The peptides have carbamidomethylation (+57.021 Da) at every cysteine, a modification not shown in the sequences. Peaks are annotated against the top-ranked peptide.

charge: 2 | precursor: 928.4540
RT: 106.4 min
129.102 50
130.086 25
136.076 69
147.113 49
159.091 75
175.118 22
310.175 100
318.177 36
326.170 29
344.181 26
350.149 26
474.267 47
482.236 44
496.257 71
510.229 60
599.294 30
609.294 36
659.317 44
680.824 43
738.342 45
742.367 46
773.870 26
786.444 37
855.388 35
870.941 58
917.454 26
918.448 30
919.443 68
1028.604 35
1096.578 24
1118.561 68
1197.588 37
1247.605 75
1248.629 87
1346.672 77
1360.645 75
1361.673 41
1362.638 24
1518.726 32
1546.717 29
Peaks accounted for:
147.113  y1
310.175  y2
496.257  y3
659.317  y4
1096.578  y9
1247.605  y10
1346.672  y11
742.367  y12(2+)
870.941  y15(2+)
510.229  b5
609.294  b6
1197.588  b12
599.294  b12(2+)
1360.645  b13
680.824  b13(2+)
1546.717  b14
773.870  b14(2+)
855.388  b15(2+)
129.102  y1-18
130.086  y1-17
482.236  a5
1518.726  a14
919.443  p-18(2+)
350.149  internal-YW
136.076  Y immonium
159.091  W immonium
Ranked matches:
1) DGSLHVEPIAGVYWYK + a sodium ion in place of a proton (+21.982 Da) (site open) (prob. 90%)
Protein: Oligopeptide ABC transporter (Binding lipoprotein) (BATR1942_03350, A0ABM5LUU7)
Position in protein: 289-304
Species: Bacillus atrophaeus

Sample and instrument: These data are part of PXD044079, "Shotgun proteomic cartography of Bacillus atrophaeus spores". This sample is of Bacillus atrophaeus ATCC 9372 origin. The proteins underwent trypsin digestion. Tandem mass spectra were obtained on Q Exactive HF.